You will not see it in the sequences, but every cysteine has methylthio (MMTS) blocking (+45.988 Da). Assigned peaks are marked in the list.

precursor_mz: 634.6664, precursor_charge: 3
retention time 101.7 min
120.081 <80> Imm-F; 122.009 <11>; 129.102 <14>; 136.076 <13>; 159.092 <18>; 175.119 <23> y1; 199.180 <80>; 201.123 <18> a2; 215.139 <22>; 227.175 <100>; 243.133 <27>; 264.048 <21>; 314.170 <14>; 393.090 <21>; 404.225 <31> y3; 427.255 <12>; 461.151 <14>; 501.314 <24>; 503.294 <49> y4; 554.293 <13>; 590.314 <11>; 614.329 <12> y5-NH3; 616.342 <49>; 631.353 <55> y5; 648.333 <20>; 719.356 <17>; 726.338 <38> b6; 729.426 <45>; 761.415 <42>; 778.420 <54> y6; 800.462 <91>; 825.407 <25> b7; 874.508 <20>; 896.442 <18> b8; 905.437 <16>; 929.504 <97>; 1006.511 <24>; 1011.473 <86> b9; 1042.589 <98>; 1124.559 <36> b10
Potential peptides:
1) DLRPDEVADLFQVTQR	confident, 99%
Molecular formula: C82H132N24O28
Monoisotopic mass: 1900.9643 Da
Mass error: +6.9 ppm
Share of listed intensity explained: 36%
Bond coverage: 9 of 15
From protein: Bis(5'-adenosyl)-triphosphatase (Fhit, Q9JIX3)
Location: 49-64
Species: Rattus norvegicus
Stretches of unproven order: D1-E6, T14-Q15
Likely also present: LLLEALDVNIR (2+, m/z 634.88): b2 227.18, y4 501.31, y5 616.34, y6 729.43, y7 800.46, y8 929.50, y9 1042.59

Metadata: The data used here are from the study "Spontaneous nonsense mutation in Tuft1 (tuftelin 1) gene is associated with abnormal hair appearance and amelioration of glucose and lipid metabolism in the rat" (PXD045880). Organism of origin: Rattus norvegicus. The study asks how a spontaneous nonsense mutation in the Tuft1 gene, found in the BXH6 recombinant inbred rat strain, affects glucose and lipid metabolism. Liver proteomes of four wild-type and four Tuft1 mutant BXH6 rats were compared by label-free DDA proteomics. Recorded for this sample: strain: BXH6 recombinant inbred; material: liver; genotype: wild type. Peptides were produced with trypsin as the protease. Setup: Orbitrap Exploris 480, HCD.